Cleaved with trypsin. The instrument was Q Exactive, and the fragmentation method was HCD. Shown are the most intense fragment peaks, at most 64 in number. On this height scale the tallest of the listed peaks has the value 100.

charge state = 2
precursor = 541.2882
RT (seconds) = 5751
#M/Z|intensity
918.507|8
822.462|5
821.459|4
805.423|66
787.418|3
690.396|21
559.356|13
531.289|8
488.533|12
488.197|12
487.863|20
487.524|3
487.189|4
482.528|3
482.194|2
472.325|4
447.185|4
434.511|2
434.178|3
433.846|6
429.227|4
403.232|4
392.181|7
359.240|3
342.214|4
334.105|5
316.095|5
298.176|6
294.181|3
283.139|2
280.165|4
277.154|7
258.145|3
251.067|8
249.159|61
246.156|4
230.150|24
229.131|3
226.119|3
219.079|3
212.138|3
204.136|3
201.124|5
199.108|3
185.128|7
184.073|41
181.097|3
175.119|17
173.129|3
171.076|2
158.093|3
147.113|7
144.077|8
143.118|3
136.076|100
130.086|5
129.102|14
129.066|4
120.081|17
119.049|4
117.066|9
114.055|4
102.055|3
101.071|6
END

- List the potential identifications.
  YIDMSILAR (prob. 99%)

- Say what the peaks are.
  136.076: immonium Y, 158.093: y1-NH3, 173.129: SI-CO internal, 175.119: y1, 185.128: LA internal, 201.124: SI internal, 219.079: MS internal, 229.131: y2-NH3, 246.156: y2, 249.159: a2, 277.154: b2, 316.095: DMS-H2O internal, 334.105: DMS internal, 342.214: y3-NH3, 359.240: y3, 392.181: b3, 472.325: y4, 559.356: y5, 690.396: y6, 787.418: y7-H2O, 805.423: y7, 918.507: y8

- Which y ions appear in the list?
  y1, y2, y3, y4, y5, y6, y7 and y8.

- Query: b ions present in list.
  b2 and b3.

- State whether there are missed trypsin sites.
  None.